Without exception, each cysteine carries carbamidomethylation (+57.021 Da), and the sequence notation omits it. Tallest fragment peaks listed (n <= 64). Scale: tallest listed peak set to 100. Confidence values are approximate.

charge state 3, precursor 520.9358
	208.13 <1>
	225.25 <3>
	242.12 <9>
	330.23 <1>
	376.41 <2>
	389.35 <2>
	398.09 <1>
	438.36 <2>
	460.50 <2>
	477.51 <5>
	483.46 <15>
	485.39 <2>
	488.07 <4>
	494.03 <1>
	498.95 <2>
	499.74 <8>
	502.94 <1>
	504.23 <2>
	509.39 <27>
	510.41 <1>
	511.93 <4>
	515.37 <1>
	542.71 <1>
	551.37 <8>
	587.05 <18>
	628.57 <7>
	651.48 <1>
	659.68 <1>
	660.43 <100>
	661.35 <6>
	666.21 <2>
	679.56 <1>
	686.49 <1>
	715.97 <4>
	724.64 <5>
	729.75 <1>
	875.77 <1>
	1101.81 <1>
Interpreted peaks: 376.41 (y4); 438.36 (y8++); 551.37 (y10++); 587.05 (y11++); 660.43 (y12++); 724.64 (y13++); 483.46 (y13+++); 242.12 (b2); 389.35 (b3); 225.25 (b2-NH3)
Putative peptide: LQM[Oxidation]APELEKETGAK
Confidence: 99%
Formula: C66H113N17O24S
Explained intensity: 64%
Precursor neutral mass: 1559.786 Da
Residues the ladder does not order: P5-E6, L7-E10, T11-K14

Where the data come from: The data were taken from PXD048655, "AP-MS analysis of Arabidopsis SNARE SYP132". Species sampled: Arabidopsis thaliana. Sample conditions: material: plasma membrane fraction, GFP-trap co-immunoprecipitate. Cleavage enzyme: trypsin. Instrument: LTQ Orbitrap Elite (fragmentation by CID). Low-resolution MS/MS; allow 0.5 m/z on fragment masses.